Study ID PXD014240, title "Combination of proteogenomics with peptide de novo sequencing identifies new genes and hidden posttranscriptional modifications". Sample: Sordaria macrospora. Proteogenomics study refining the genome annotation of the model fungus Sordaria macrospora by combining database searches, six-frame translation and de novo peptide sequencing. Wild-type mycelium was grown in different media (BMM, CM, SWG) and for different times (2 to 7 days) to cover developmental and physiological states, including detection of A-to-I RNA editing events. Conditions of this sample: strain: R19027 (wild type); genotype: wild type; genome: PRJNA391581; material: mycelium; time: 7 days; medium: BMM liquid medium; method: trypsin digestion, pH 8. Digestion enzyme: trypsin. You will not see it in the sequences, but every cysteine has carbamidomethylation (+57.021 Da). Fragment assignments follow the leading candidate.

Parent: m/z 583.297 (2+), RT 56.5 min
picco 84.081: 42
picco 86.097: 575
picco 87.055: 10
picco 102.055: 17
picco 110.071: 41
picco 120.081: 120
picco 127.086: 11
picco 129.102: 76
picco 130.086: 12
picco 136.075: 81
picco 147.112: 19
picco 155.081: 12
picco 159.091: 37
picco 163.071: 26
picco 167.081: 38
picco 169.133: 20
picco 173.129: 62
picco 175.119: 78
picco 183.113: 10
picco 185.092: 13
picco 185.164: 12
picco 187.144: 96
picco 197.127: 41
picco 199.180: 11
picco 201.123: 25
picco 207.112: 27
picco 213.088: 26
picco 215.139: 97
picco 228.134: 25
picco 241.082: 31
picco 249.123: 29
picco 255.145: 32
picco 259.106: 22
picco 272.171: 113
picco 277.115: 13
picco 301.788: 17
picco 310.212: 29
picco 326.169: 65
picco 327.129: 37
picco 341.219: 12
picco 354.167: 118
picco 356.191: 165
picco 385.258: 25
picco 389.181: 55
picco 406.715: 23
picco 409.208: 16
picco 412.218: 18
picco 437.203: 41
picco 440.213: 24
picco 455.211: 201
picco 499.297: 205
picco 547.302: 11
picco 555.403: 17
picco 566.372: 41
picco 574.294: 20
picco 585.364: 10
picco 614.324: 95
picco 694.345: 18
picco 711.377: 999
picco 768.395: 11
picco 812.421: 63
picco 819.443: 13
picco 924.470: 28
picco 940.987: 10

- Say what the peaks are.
  - 175.119: y(1) +R
- 272.171: y(2) +P
- 385.258: y(3) +L
- 499.297: y(4) +N
- 614.324: y(5) +D
- 711.377: y(6) +P
- 356.191: y(6)++
- 812.421: y(7) +T
- 406.715: y(7)++
- 241.082: b(2) +[-17.0265]-QE
- 354.167: b(3) +L
- 455.211: b(4) +T
- 255.145: y(2)-NH3
- 694.345: y(6)-NH3
- 437.203: b(4)-H2O
- 213.088: a(2)
- 326.169: a(3)
- 574.294: p-H2O++
- 187.144: internal-LT-CO
- 197.127: internal-LT-H2O
- 215.139: internal-LT
- 228.134: internal-NL
- 327.129: internal-PDN
- 440.213: internal-PDNL
- 86.097: imm(L/I)
- 87.055: imm(N)
- 102.055: imm(E)

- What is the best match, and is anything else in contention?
  [-17.0265]-QELTPDNLPR (0.99)

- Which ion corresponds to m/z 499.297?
  The m/z 499.297 peak is y(4), meaning the last 4 residues (NLPR), charge 1+.

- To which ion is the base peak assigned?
  The ion y(6) accounts for m/z 711.377: the last 6 residues (PDNLPR), charge 1+.

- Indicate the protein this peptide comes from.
  Glutamate--tRNA ligase, mitochondrial (SMACR_01900, A0A8S8ZYM0), residues 352 to 361.

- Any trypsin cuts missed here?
  It has none.